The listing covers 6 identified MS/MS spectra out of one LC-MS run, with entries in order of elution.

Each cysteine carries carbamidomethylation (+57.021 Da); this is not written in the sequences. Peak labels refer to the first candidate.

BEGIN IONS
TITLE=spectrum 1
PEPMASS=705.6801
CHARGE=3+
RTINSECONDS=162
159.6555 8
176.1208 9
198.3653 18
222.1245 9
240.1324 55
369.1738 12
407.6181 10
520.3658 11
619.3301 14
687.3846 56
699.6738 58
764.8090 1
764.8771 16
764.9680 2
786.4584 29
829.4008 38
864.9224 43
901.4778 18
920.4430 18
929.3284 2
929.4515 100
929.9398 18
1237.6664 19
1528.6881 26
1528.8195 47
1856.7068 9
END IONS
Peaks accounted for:
m/z 929.4515: y16^2
m/z 699.6738: parent-H2O^3
m/z 687.3846: y6
m/z 240.1324: b2-H2O
m/z 864.9224: y15^2
m/z 829.4008: y14^2
m/z 786.4584: y7
m/z 901.4778: y8
m/z 920.4430: y16-H2O^2
m/z 764.8771: y13^2
m/z 619.3301: y11^2
m/z 369.1738: b3-H2O
Proposed sequence: EKEAEYQAQHDVGKAQQR (probable, 90%)
Calculated monoisotopic mass: 2114.0141 Da | Matched intensity: 71% | Bond coverage: 8 of 17 | From protein: CsbD-like domain-containing protein (SMACR_07519, A0A8S8ZYG0)

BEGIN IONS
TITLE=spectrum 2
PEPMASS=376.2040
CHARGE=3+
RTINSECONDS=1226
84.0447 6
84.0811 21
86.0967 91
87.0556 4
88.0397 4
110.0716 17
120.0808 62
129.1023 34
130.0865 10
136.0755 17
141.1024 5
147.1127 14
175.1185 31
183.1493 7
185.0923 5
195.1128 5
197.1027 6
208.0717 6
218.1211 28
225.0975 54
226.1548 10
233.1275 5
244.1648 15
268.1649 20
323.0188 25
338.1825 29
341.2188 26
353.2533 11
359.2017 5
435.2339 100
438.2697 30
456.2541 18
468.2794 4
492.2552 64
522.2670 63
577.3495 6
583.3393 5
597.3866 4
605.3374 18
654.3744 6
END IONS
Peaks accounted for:
m/z 435.2339: b4
m/z 86.0967: imm. L/I
m/z 492.2552: b5
m/z 522.2670: y4
m/z 225.0975: b2
m/z 175.1185: y1
m/z 338.1825: y2
m/z 218.1211: b4^2
m/z 268.1649: int. PLG
m/z 605.3374: b6
m/z 136.0755: imm. Y
m/z 110.0716: imm. H
m/z 197.1027: a2
m/z 185.0923: int. SP
m/z 468.2794: int. PLGIS
Proposed sequence: SHPLGISPYR (confident, 99%)
Calculated monoisotopic mass: 1125.5931 Da | Matched intensity: 62% | Bond coverage: 6 of 9 | From protein: Uncharacterized protein (SMACR_06085, A0A8S8ZPP3)

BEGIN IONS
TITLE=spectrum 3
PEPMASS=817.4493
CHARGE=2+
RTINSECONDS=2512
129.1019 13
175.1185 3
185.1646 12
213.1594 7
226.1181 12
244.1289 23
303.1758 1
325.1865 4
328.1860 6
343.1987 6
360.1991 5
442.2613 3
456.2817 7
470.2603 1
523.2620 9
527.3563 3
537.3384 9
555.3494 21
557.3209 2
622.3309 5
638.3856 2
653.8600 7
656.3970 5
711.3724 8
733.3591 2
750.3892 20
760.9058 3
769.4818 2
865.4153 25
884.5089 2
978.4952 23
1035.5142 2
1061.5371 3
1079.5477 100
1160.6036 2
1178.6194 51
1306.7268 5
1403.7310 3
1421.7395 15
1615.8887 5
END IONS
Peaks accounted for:
m/z 1079.5477: y10
m/z 1178.6194: y11
m/z 865.4153: y8
m/z 244.1289: int. DK
m/z 978.4952: y9
m/z 555.3494: b5
m/z 750.3892: y7
m/z 1421.7395: y13
m/z 185.1646: a2
m/z 523.2620: y5
m/z 537.3384: b5-H2O
m/z 711.3724: y13^2
m/z 653.8600: y12^2
m/z 213.1594: b2
m/z 456.2817: b4
m/z 343.1987: int. VDK
m/z 328.1860: b3
m/z 622.3309: y6
m/z 360.1991: y4
m/z 656.3970: b6
m/z 527.3563: a5
m/z 1061.5371: y10-H2O
m/z 760.9058: y14^2
m/z 1403.7310: y13-H2O
m/z 175.1185: y1
m/z 769.4818: b7
m/z 884.5089: b8
m/z 733.3591: y7-NH3
m/z 638.3856: b6-H2O
m/z 1160.6036: y11-H2O
m/z 303.1758: y3
Proposed sequence: IVDKVTLDQVYGGAR (confident, 99%)
Calculated monoisotopic mass: 1632.8835 Da | Matched intensity: 89% | Bond coverage: 13 of 14 | From protein: Citrate synthase (SMACR_02401, A0A8S8ZFM5)

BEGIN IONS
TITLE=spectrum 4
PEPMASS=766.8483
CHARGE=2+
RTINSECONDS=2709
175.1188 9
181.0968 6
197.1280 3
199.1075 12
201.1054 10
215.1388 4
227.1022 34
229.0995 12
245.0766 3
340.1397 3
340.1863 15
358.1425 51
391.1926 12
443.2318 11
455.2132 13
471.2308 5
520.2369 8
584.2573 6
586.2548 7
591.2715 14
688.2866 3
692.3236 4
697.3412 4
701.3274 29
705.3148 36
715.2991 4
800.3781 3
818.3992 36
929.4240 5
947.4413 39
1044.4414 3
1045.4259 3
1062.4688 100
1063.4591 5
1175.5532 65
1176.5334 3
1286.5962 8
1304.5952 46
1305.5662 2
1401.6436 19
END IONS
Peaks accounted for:
m/z 1062.4688: y9
m/z 1175.5532: y10
m/z 358.1425: b3
m/z 1304.5952: y11
m/z 947.4413: y8
m/z 818.3992: y7
m/z 705.3148: y6
m/z 227.1022: int. PE
m/z 701.3274: y12^2
m/z 1401.6436: y12
m/z 340.1863: int. PEI
m/z 591.2715: y5
m/z 455.2132: int. PEID
m/z 199.1075: int. PE-CO
m/z 229.0995: b2
m/z 391.1926: y3
m/z 443.2318: a4
m/z 201.1054: a2
m/z 175.1188: y1
m/z 520.2369: y4
m/z 586.2548: b5
m/z 584.2573: int. PEIDE
m/z 471.2308: b4
m/z 929.4240: y8-H2O
m/z 697.3412: int. PEIDEL
m/z 692.3236: y12-H2O^2
m/z 715.2991: b6
m/z 688.2866: y6-NH3
m/z 245.0766: int. DE
Proposed sequence: MPEIDELNAESER (confident, 99%)
Calculated monoisotopic mass: 1531.6824 Da | Matched intensity: 93% | Bond coverage: 11 of 12 | From protein: Nucleoprotein TPR/MLP1 domain-containing protein (SMACR_00642, A0A8S8ZY40)

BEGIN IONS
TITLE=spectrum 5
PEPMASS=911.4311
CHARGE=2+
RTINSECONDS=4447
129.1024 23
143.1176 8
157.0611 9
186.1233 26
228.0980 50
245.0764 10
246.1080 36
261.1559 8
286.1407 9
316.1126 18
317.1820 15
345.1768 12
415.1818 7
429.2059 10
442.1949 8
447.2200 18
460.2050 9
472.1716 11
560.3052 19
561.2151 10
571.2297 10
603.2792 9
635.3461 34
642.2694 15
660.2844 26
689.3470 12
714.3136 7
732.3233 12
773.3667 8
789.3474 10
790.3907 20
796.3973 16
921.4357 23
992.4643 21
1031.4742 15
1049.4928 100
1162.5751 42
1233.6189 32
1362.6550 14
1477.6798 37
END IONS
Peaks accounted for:
m/z 1049.4928: y10
m/z 228.0980: b3-H2O
m/z 1162.5751: y11
m/z 1477.6798: y14
m/z 246.1080: b3
m/z 1233.6189: y12
m/z 186.1233: int. GK
m/z 660.2844: b7
m/z 921.4357: y8
m/z 992.4643: y9
m/z 790.3907: y7
m/z 560.3052: y5
m/z 447.2200: y4
m/z 316.1126: int. DEA
m/z 642.2694: b7-H2O
m/z 1031.4742: y10-H2O
m/z 317.1820: a4
m/z 1362.6550: y13
m/z 689.3470: y6
m/z 345.1768: b4
m/z 571.2297: b6-H2O
m/z 429.2059: y4-H2O
m/z 245.0764: int. DE
m/z 460.2050: b5
m/z 286.1407: int. AVD
m/z 157.0611: b2-H2O
m/z 442.1949: b5-H2O
m/z 261.1559: y2
m/z 773.3667: b8
m/z 415.1818: int. AVDE
Proposed sequence: SSAVDEAIGAMTELEGKN (confident, 99%)
Calculated monoisotopic mass: 1820.8462 Da | Matched intensity: 82% | Bond coverage: 13 of 17 | From protein: Uncharacterized protein (SMACR_04104, A0A8S8ZM14)

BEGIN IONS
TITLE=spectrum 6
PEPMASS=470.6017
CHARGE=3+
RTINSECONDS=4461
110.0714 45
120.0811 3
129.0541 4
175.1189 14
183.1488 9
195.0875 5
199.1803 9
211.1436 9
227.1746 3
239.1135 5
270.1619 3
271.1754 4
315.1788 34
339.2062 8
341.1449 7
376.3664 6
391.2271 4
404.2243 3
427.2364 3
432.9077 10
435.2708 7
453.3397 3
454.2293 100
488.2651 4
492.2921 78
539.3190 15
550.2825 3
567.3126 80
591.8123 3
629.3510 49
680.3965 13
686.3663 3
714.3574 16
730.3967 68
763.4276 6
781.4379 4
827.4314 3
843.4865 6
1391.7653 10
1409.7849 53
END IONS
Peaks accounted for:
m/z 1409.7849: parent
m/z 110.0714: imm. H
m/z 175.1189: y1
m/z 432.9077: y11^3
m/z 339.2062: y5^2
m/z 435.2708: y3
m/z 488.2651: b9^2
m/z 271.1754: y2-NH3
m/z 120.0811: imm. F
Proposed sequence: IKHEPGALEFLR (probable, 90%)
Calculated monoisotopic mass: 1408.7827 Da | Matched intensity: 21% | Bond coverage: 4 of 11 | From protein: Trehalase (SMACR_04377, A0A8S8ZK28)

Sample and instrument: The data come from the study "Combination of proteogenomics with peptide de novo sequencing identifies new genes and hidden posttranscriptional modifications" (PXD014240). This sample is of Sordaria macrospora origin. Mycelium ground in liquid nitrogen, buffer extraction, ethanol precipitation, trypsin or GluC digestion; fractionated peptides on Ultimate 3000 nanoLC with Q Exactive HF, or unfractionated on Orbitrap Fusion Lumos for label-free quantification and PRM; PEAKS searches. Conditions of this sample: strain: R19027 (wild type); genotype: wild type; genome: PRJNA391581; material: mycelium; time: 7 days; medium: BMM liquid medium; method: trypsin digestion, pH 8. Digestion protease: trypsin.